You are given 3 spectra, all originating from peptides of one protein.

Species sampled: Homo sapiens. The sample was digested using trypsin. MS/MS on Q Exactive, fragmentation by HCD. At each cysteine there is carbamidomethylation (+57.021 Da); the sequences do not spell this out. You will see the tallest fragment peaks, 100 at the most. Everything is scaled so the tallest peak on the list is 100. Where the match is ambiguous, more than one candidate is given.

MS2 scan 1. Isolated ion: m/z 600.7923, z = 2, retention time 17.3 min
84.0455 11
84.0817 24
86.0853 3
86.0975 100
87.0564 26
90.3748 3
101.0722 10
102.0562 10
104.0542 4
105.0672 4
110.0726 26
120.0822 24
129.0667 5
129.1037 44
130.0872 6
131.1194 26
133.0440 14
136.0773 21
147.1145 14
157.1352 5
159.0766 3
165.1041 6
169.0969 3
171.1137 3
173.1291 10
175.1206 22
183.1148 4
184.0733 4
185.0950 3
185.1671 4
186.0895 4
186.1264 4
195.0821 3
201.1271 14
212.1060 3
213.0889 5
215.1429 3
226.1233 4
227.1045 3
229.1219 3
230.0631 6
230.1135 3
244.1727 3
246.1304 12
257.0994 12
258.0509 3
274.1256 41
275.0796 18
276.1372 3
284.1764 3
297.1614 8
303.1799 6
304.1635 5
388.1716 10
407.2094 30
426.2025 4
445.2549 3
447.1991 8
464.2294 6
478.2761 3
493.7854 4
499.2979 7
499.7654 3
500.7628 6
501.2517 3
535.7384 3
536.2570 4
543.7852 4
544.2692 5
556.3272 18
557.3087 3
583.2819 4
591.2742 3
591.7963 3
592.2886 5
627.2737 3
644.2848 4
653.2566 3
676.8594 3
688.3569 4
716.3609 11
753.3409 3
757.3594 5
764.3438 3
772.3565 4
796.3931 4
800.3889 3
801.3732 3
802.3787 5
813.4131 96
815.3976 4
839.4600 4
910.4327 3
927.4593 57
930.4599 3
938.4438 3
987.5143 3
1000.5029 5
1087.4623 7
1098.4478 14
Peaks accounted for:
- y1 +R, 175.1206
- y2 +Q, 303.1799
- y4 +PV, 499.2979
- y5 +G, 556.3272
- y6 +C, 716.3609
- y7 +P, 813.4131
- y7^2, 407.2094
- y8 +N, 927.4593
- y8^2, 464.2294
- b2 +IC, 274.1256
- b3 +N, 388.1716
- y7-NH3, 796.3931
- y8-NH3, 910.4327
- y9-NH3^2, 535.7384
- a2, 246.1304
- parent-H2O^2, 591.7963
- parent-NH3^2, 592.2886
- NP internal, 212.1060
- imm Q-NH3, 84.0455
- imm L/I, 86.0975
- imm N, 87.0564
- imm Q, 101.0722
- imm C(cam), 133.0440
First choice: ICNPCGPVQR
Match probability: 99%
Lower-ranked matches: none in contention

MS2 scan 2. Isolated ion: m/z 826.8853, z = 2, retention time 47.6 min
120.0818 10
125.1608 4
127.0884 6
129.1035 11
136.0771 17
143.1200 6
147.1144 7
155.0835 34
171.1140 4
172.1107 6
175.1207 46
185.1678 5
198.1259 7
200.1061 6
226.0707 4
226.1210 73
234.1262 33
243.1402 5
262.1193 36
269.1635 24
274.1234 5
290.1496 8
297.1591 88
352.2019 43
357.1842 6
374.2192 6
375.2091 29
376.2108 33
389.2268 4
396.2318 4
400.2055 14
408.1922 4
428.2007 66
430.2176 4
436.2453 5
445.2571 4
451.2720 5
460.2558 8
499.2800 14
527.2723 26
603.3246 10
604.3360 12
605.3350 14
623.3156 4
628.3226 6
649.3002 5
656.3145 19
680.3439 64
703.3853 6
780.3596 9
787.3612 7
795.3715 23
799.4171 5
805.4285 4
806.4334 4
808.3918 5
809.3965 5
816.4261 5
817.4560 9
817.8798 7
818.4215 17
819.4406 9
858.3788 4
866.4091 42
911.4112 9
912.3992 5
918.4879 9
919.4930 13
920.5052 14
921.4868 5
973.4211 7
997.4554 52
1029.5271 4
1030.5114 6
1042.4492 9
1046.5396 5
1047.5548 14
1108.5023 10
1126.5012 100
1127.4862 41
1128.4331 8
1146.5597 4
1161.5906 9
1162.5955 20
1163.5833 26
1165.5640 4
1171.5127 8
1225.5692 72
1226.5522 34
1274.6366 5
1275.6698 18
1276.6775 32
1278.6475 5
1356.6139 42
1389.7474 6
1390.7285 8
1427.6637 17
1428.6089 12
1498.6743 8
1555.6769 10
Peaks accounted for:
- y1 +R, 175.1207
- y2 +D, 290.1496
- y4 +AV, 460.2558
- y5 +Y, 623.3156
- y6 +G, 680.3439
- y7 +D, 795.3715
- y8 +A, 866.4091
- y9 +M, 997.4554
- y10 +E, 1126.5012
- y11 +V, 1225.5692
- y12 +M, 1356.6139
- y14 +AA, 1498.6743
- b2 +PG, 155.0835
- b3 +A, 226.1210
- b4 +A, 297.1591
- b5 +M, 428.2007
- b6 +V, 527.2723
- b7 +E, 656.3145
- b8 +M, 787.3612
- b10 +AD, 973.4211
- a2, 127.0884
- a3, 198.1259
- a4, 269.1635
- a5, 400.2055
- a7, 628.3226
- parent-H2O^2, 817.8798
- AV-CO internal, 143.1200
- AV internal, 171.1140
- GAA internal, 200.1061
- AAM internal, 274.1234
- imm Y, 136.0771
First choice: PGAAMVEMADGYAVDR
Match probability: 99%
Lower-ranked matches: none in contention

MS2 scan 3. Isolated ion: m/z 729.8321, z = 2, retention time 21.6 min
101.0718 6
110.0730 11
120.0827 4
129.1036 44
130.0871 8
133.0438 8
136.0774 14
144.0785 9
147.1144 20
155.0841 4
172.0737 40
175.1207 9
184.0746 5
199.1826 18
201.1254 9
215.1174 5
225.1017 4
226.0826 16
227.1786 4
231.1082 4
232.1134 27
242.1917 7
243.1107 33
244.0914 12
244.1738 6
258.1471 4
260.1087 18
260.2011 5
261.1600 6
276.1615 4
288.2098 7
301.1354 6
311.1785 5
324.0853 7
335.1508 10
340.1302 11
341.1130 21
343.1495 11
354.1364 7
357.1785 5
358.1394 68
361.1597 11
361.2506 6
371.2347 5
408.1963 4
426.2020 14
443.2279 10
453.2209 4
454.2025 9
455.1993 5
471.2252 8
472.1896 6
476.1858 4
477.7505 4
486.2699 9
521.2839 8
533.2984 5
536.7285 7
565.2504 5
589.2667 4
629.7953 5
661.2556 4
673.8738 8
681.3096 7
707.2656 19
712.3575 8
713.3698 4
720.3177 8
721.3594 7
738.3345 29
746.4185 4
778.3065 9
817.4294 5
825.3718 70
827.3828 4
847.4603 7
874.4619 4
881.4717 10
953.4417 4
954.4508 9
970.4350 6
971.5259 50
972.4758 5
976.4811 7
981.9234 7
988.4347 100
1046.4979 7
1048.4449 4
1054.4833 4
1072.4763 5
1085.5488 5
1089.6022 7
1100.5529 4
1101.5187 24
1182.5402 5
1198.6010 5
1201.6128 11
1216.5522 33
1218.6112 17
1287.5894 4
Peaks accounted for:
- y1 +K, 147.1144
- y2 +L, 260.2011
- y3 +T, 361.2506
- y4 +C, 521.2839
- y5 +C, 681.3096
- y6 +G, 738.3345
- y7 +S, 825.3718
- y8 +Y, 988.4347
- y9 +I, 1101.5187
- y10 +D, 1216.5522
- y11 +A, 1287.5894
- b2 +NG, 172.0737
- b3 +A, 243.1107
- b4 +D, 358.1394
- b5 +I, 471.2252
- y1-H2O, 129.1036
- y1-NH3, 130.0871
- y6-H2O, 720.3177
- y6-NH3^2, 361.1597
- y8-H2O, 970.4350
- b3-H2O, 225.1017
- b3-NH3, 226.0826
- b4-H2O, 340.1302
- b4-NH3, 341.1130
- b5-H2O, 453.2209
- b5-NH3, 454.2025
- a2, 144.0785
- a3, 215.1174
- a5, 443.2279
- GADI internal, 357.1785
- imm C(cam), 133.0438
- imm Y, 136.0774
First choice: NGADIYSGCCTLK
Match probability: 99%
Lower-ranked matches: none in contention

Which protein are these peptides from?
Heterogeneous nuclear ribonucleoprotein L (HNRNPL, P14866).

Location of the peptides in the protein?
ICNPCGPVQR (214-223), NGADIYSGCCTLK (252-264), PGAAMVEMADGYAVDR (419-434).

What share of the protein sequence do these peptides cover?
Coverage: 39 of 589 residues, 7%.